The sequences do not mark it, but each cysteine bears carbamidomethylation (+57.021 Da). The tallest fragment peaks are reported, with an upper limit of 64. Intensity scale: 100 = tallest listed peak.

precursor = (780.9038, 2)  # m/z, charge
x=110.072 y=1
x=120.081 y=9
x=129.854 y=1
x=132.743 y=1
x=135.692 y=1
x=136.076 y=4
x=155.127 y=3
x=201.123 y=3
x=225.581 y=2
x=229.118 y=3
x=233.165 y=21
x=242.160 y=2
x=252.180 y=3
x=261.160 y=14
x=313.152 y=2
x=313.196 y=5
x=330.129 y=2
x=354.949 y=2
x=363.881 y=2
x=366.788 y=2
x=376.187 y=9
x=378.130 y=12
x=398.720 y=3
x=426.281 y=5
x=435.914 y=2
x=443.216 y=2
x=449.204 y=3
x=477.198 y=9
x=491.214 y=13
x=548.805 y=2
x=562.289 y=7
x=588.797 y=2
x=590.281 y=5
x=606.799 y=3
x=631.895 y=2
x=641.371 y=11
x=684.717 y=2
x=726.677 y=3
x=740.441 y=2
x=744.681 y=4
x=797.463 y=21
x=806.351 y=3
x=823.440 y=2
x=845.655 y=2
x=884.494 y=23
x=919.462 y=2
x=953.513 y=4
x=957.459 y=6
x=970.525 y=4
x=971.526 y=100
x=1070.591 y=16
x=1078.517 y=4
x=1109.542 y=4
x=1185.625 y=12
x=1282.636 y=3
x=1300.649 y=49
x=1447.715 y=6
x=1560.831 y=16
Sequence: IFDDVSSGVSQLASK[Label:13C(6)15N(2)], 0.99
PTMs: a heavy SILAC label on K15; Formula: C61[13C]6H109N15[15N]2O25; Mass error: +0.5 ppm; Explained intensity: 79%; Bonds covered: 13 of 14; Protein match: ADP-ribosylation factor GTPase-activating protein 1 (ARFGAP1, Q8N6T3); Position in protein: 264-278; Protein's organism: Homo sapiens; Order not fixed by the main ion series: S10-Q11
Peaks accounted for: y1 = 155.127; y2 = 242.160; y3 = 313.196; y4 = 426.281; y6 = 641.371; y7 = 740.441; y8 = 797.463; y9 = 884.494; y10 = 971.526; y11 = 1070.591; y12 = 1185.625; y13 = 1300.649; y14 = 1447.715; b2 = 261.160; b3 = 376.187; b4 = 491.214; b5 = 590.281; y10-H2O = 953.513; y13-H2O = 1282.636; a2 = 233.165; a5 = 562.289; internal DDV = 330.129; internal FDD = 378.130; internal FDDV = 477.198; F immonium = 120.081

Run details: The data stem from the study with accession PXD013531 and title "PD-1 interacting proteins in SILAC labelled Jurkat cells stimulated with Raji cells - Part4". Biological source: Homo sapiens. Sample conditions: strain: Jurkat T cells with heavy-labelled Raji B cells; material: PD-1-OST affinity-purified complexes from cell lysate; extract: Strep-Tactin affinity purification. Digestion of the proteins employed trypsin. Data acquired on Orbitrap Fusion Lumos. Where isotope peaks gave a fragment's charge, it was converted to its singly charged m/z.